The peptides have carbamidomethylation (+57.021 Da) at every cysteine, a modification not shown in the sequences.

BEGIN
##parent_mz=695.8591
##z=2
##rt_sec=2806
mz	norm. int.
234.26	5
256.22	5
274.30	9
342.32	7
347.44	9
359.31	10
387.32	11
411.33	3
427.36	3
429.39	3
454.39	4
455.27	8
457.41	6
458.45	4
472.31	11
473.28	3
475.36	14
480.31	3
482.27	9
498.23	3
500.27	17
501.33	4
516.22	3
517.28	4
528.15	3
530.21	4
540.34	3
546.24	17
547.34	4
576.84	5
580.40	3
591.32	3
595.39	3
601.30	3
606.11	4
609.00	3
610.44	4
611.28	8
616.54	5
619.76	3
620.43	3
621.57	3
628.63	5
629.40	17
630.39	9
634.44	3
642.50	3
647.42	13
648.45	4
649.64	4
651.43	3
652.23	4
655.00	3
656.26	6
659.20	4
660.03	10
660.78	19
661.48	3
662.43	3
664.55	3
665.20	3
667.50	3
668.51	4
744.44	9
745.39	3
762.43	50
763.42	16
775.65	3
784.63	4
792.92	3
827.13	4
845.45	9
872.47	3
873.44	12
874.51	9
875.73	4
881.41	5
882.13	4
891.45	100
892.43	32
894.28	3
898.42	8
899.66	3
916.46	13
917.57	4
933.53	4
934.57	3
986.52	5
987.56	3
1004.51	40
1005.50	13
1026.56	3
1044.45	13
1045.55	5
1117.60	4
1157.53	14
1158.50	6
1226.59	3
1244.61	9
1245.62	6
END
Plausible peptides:
#1 ASDLLEDTAQLSK (highly likely, 90%)
PTMs: none | Theoretical neutral mass: 1389.6987 Da | Matched intensity: 68% | Bond coverage: 10 of 12 | From protein: Acyl-coenzyme A dehydrogenase (fadE, Q88LN6) | Protein positions: 737-749 | Taxon: Pseudomonas putida | Precursor neutral mass: 1389.704 Da
What each peak is:
ion	m/z
y(2)	234.26
y(3)	347.44
y(4)	475.36
y(5)	546.24
y(6)	647.42
y(7)	762.43
y(8)	891.45
y(9)	1004.51
y(10)	1117.60
b(3)	274.30
b(4)	387.32
b(5)	500.27
b(8)	845.45
b(9)	916.46
b(10)	1044.45
b(11)	1157.53
b(12)	1244.61
y(8)-H2O	873.44
y(9)-H2O	986.52
b(5)-H2O	482.27
b(6)-H2O	611.28
b(9)-H2O	898.42
b(10)-H2O	1026.56
b(12)-H2O	1226.59
a(4)	359.31
a(5)	472.31
a(6)	601.30
b(6) or y(6)-H2O	629.40
b(7) or y(7)-H2O	744.44
b(5) M+1	501.33
y(5) M+1	547.34
y(6) M+1	648.45
y(7) M+1	763.42
y(8) M+1	892.43
b(9) M+1	917.57
y(9) M+1	1005.50
b(10) M+1	1045.55
b(11) M+1	1158.50
b(12) M+1	1245.62

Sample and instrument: The sample analysed here came from Pseudomonas putida KT2440. Recorded for this sample: strain: KT2440; material: PHA granules; medium: M63 nitrogen-limited minimal medium with 15 mM sodium octanoate; time: 24 hours; extract: sucrose gradient granule isolation. Cleavage enzyme: trypsin. Spectra from LTQ Orbitrap Velos, fragmentation method CID. Fragment masses are of low resolution, good to about 0.5 m/z.